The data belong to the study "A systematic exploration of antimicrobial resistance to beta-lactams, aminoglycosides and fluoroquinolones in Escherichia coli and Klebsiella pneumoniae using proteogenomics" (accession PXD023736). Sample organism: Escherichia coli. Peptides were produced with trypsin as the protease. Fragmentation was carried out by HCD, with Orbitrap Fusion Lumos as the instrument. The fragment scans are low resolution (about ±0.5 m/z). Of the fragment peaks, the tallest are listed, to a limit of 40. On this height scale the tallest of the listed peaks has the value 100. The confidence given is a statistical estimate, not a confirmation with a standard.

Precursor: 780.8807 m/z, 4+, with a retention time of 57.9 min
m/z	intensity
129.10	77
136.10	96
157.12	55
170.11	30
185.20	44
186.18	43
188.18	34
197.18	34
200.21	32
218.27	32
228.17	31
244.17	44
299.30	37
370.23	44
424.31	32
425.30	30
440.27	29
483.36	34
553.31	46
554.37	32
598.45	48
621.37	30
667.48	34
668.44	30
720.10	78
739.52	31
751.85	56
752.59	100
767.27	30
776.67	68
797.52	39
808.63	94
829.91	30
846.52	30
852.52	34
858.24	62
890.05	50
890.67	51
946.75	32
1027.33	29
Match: AIANIAQGLESC[+57.0215]LYLGNM[+15.9949]DSLRDWGHAK selected as M+1
Confidence: likely
Could also be: AIANIAQGLESC[+57.0215]LYLGNM[+15.9949]DSLR[+0.9840]DWGHAK [long shot]; AIANIAQGLESC[+57.0215]LYLGN[+0.9840]M[+15.9949]DSLRDWGHAK [long shot]
Source protein: GDP-mannose 4,6-dehydratase (gmd, P0AC90) | Protein positions: 204-231
Peak assignments (top candidate):
129.10	77	unassigned
136.10	96	imm Y
157.12	55	a2
170.11	30	unassigned
185.20	44	b2
186.18	43	unassigned
188.18	34	unassigned
197.18	34	unassigned
200.21	32	y2-H2O
218.27	32	y2
228.17	31	a3
244.17	44	unassigned
299.30	37	unassigned
370.23	44	b4
424.31	32	unassigned
425.30	30	unassigned
440.27	29	unassigned
483.36	34	b5
553.31	46	unassigned
554.37	32	unassigned
598.45	48	y5
621.37	30	unassigned
667.48	34	unassigned
668.44	30	unassigned
720.10	78	unassigned
739.52	31	b8
751.85	56	unassigned
752.59	100	unassigned
767.27	30	unassigned
776.67	68	unassigned
797.52	39	unassigned
808.63	94	y14^2
829.91	30	unassigned
846.52	30	unassigned
852.52	34	b9
858.24	62	unassigned
890.05	50	y15^2
890.67	51	unassigned
946.75	32	y16^2
1027.33	29	unassigned